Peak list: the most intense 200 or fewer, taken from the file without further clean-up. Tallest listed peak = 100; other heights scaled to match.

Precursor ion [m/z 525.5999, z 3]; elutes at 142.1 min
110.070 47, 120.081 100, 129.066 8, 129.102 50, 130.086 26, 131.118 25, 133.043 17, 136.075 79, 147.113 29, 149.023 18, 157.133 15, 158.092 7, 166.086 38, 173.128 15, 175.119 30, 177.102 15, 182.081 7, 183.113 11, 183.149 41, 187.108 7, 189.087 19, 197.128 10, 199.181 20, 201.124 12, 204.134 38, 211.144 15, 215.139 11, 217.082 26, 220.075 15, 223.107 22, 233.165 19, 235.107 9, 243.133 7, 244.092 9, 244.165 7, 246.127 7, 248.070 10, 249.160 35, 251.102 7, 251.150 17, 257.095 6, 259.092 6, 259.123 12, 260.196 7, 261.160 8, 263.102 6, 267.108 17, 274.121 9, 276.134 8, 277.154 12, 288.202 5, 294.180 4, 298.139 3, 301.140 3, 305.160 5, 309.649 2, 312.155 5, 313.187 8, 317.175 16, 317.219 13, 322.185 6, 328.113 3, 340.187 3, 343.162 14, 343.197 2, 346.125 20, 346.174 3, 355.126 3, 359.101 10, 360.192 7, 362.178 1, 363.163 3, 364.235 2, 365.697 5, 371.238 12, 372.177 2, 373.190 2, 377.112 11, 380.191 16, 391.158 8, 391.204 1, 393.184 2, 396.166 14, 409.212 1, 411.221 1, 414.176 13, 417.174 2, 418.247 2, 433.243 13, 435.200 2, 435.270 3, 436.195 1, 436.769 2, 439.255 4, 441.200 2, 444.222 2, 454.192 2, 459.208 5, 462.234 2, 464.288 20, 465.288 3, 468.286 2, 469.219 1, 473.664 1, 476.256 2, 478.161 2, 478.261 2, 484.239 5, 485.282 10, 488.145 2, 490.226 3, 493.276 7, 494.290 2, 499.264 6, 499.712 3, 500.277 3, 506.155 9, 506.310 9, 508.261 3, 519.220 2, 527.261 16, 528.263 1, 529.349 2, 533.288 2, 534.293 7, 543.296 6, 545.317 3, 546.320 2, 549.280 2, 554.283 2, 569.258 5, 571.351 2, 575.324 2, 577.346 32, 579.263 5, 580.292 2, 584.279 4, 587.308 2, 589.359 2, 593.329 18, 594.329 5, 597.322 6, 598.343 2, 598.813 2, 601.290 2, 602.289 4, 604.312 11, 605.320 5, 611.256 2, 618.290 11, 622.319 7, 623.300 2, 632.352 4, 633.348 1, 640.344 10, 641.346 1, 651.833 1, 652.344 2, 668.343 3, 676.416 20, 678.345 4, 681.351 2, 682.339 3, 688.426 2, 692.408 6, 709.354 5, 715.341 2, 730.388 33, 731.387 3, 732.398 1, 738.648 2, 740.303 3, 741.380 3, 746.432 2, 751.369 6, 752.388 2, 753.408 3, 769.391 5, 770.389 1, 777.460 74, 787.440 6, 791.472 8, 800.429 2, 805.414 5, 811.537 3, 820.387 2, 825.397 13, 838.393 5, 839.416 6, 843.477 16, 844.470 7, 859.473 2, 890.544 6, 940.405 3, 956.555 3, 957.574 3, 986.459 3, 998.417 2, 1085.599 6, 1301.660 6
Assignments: {"120.081": "Imm-F", "129.102": "y1-H2O", "110.070": "Imm-H", "204.134": "y2", "730.388": "y6", "147.113": "y1", "130.086": "y1-NH3", "346.125": "int(SEE)", "464.288": "y4", "593.329": "y5", "133.043": "Imm-C(cam)", "527.261": "int(LHEF)", "843.477": "y7", "380.191": "int(LHE)", "396.166": "int(HEF-H2O)", "414.176": "int(HEF)", "317.219": "y3", "377.112": "int(C(cam)SE)", "359.101": "int(C(cam)SE-H2O)", "506.155": "int(C(cam)SEE)", "274.121": "b2", "246.127": "a2", "534.293": "y9-H2O 2+", "493.276": "int(ELLH)", "187.108": "y2-NH3", "1085.599": "y9", "459.208": "int(SEEL)", "594.329": "y5 isotope", "365.697": "y6 2+", "956.555": "y8", "465.288": "y4 isotope", "328.113": "int(SEE-H2O)", "731.387": "y6 isotope", "575.324": "y5-H2O", "364.235": "int(LLH)", "372.177": "int(EEL)", "528.263": "int(LHEF) isotope"}
Peptide: IC(cam)SEELLHEFLGK, firm, 99%
Matched intensity: 32%
Bonds covered: 10 of 12
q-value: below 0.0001
Protein's organism: Schistosoma mansoni
Neutral mass: 1573.778 Da

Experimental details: Sample organism: Schistosoma mansoni. The sample: material: male head; time: adult, 45 days after mouse infection; sex: male. Protein digestion was performed with trypsin.